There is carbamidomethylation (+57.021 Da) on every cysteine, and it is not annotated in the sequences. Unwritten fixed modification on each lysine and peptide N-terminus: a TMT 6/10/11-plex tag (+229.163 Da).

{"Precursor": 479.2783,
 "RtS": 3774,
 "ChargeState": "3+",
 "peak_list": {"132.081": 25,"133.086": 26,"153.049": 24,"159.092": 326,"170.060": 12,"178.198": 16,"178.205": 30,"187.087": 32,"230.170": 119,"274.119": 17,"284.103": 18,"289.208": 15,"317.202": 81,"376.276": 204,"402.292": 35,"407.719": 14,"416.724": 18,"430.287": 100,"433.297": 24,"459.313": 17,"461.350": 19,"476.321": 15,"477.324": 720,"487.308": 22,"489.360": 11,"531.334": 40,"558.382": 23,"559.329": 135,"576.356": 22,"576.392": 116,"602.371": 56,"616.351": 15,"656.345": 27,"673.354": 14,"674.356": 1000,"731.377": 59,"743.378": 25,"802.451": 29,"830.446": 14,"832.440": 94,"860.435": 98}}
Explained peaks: y1 +K (376.28), y2 +T (477.32), y3 +V (576.39), b1 +S (317.20), b2 +L (430.29), b3 +E (559.33), b4 +D (674.36), b5 +W (860.44), y2-18 (459.31), y3-18 (558.38), b4-18 (656.35), a1 (289.21), a2 (402.29), a3 (531.33), a5 (832.44), W immonium (159.09), whole tag (230.17)
Best hit: SLEDWVTK
Confidence in the match: 99%
Alternatives: none found
PTMs: only the fixed ones; Calculated monoisotopic mass: 1434.8124 Da; Share of listed intensity explained: 85%; Bond coverage: 7 of 7; Order not shown by the fragments: none

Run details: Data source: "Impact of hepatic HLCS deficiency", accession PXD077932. Sample: Mus musculus. Conditions of this sample: run type: fraction series; material: liver; genotype: Hlcs floxed; time: 24 h fasted; tmt mix: eGFP-injected control and iCre-injected Hlcs liver knockout; fraction: 9. Proteins were cut into peptides with trypsin. Spectra from Orbitrap Fusion Lumos, fragmentation method HCD.